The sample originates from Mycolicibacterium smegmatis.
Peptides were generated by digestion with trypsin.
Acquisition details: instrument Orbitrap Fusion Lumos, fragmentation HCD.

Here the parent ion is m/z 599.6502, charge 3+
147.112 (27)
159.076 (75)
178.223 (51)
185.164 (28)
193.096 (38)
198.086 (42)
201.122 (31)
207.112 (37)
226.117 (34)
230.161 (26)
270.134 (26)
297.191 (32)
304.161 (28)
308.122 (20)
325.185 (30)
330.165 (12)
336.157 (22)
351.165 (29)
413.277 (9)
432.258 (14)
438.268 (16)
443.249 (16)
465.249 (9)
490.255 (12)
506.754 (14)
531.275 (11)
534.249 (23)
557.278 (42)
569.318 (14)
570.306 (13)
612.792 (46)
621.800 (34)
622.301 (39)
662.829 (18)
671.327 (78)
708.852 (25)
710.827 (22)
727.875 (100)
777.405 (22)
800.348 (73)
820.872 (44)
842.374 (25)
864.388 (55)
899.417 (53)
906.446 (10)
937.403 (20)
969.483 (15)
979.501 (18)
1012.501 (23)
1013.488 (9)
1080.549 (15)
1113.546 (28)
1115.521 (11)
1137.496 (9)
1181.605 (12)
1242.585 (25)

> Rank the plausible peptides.
AATVLVETLVEHTEER - 99%

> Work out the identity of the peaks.
201.122 -> internal TV | 226.117 -> b3-H2O+ | 304.161 -> y2+ | 325.185 -> b4-H2O+ | 330.165 -> internal VET | 336.157 -> y5++ | 413.277 -> internal TVLV | 438.268 -> b5-H2O+ | 443.249 -> internal LVET | 506.754 -> y8++ | 534.249 -> y4+ | 557.278 -> y9++ | 612.792 -> y10-H2O++ | 621.800 -> y10++ | 622.301 -> y10++ isotope | 671.327 -> y11++ | 727.875 -> y12++ | 777.405 -> y13++ | 800.348 -> y6+ | 899.417 -> y7+ | 1012.501 -> y8+ | 1113.546 -> y9+ | 1242.585 -> y10+

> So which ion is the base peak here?
That's y12++ at m/z 727.875, in other words the last 12 residues (LVETLVEHTEER), charge 2+.